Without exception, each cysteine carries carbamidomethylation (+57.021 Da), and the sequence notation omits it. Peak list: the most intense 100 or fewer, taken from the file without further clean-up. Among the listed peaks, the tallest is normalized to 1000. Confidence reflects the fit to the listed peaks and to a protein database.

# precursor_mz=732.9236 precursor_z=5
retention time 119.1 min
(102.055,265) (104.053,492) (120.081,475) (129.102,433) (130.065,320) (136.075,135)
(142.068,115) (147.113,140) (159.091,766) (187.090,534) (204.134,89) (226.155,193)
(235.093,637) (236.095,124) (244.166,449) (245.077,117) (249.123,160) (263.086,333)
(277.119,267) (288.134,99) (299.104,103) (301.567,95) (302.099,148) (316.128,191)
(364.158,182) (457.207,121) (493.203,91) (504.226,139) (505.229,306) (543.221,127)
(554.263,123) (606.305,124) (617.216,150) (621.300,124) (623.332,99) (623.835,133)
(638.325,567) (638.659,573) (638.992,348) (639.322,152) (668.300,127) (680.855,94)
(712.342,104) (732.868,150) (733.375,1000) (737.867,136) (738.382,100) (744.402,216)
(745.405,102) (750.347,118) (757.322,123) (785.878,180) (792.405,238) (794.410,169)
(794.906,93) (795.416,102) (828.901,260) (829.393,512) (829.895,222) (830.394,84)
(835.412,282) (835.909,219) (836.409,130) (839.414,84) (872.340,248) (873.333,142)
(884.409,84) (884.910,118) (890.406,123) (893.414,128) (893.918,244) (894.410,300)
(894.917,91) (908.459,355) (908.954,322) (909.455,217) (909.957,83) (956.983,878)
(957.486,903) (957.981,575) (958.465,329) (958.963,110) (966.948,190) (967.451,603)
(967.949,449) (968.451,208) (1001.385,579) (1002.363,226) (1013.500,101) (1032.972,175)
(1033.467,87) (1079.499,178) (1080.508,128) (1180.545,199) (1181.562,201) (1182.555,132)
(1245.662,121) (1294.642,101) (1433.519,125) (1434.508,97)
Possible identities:
- KPDDWDDEMDGEWEPPMIDNPEFKGEWKPK: confident, 99%
Mods: none; Chemical formula: C164H230N38O54S2; Calculated monoisotopic mass: 3659.5861 Da; Error: -1.2 ppm; Bond coverage: 12 of 29
Fragment assignments: 102.06 (imm. E); 104.05 (imm. M); 120.08 (imm. F); 129.10 (y1-H2O); 147.11 (y1); 159.09 (imm. W); 226.16 (b2); 244.17 (y2); 302.10 (int(DGE)); 457.21 (int(PMID)); 554.26 (int(PPMID)); 623.33 (y10++); 623.84 (y10++ M+1); 638.33 (y16+++); 638.66 (y16+++ M+1); 638.99 (y16+++ M+2); 639.32 (y16+++ M+3); 737.87 (y12++); 744.40 (y6); 745.41 (y6 M+1); 794.41 (y13++); 794.91 (y13++ M+1); 872.34 (b7); 908.46 (y15++); 908.95 (y15++ M+1); 909.46 (y15++ M+2); 909.96 (y15++ M+3); 956.98 (y16++); 957.49 (y16++ M+1); 957.98 (y16++ M+2); 1001.39 (b8); 1245.66 (y10); 1433.52 (b12)

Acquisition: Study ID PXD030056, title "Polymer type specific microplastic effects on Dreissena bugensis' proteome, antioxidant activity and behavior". Organism(s): Dreissena rostriformis bugensis. Recorded for this sample: material: digestive gland. Peptides were produced with trypsin as the protease. The instrument in this experiment was Q Exactive HF-X.